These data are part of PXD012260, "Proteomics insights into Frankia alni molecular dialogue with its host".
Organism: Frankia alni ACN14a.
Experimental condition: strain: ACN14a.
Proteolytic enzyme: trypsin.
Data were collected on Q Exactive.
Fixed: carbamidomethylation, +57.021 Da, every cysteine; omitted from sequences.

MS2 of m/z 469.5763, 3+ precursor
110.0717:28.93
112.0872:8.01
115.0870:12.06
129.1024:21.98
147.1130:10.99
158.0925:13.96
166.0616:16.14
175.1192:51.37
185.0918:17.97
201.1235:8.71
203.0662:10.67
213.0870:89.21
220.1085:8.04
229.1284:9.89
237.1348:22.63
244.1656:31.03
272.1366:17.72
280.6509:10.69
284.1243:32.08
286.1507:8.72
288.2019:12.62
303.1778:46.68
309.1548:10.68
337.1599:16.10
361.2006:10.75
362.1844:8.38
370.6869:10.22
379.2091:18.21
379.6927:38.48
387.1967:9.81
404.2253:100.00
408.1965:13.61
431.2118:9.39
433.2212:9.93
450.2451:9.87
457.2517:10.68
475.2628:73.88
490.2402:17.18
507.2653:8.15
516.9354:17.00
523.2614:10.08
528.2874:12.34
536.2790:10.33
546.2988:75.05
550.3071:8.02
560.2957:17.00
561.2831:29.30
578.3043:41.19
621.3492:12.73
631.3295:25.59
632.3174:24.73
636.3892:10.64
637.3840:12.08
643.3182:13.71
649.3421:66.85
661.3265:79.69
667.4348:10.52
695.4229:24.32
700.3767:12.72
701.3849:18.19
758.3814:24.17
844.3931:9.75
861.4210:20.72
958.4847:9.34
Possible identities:
#1 QIHAGAAPDAATGAR | firm, 99%
Chemical formula: C58H95N21O20
Calculated mass: 1405.7062 Da
Explained intensity: 77%
Bond coverage: 11 of 14
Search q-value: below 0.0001
Source protein: O-acetylhomoserine sulfhydrylase (metY, Q0RGA5)
Location: 14-28
Protein's organism: Frankia alni
Annotated peaks:
* 404.2253 = y4
* 213.0870 = internal-PD
* 661.3265 = y7
* 546.2988 = y6
* 475.2628 = y5
* 649.3421 = b7
* 175.1192 = y1
* 303.1778 = y3
* 578.3043 = b6
* 379.6927 = y8(2+)
* 284.1243 = internal-APD
* 561.2831 = b6-17
* 110.0717 = immonium H
* 631.3295 = b7-18
* 632.3174 = b7-17
* 758.3814 = y8
* 861.4210 = b9
* 379.2091 = b3
* 185.0918 = internal-PD-28
* 490.2402 = b5-17
* 560.2957 = b6-18
* 337.1599 = internal-HAGA
* 158.0925 = y1-17
* 643.3182 = y7-18
* 621.3492 = a7
* 528.2874 = y6-18
* 361.2006 = b3-18
* 280.6509 = b6-18(2+)
* 457.2517 = y5-18
* 370.6869 = y8-18(2+)
* 433.2212 = b4-17
* 229.1284 = y2-17
* 450.2451 = b4
* 387.1967 = y4-17
* 844.3931 = b9-17
* 431.2118 = b9(2+)
* 286.1507 = y3-17
* 362.1844 = b3-17
* 507.2653 = b5
* 550.3071 = a6
* 112.0872 = immonium R-17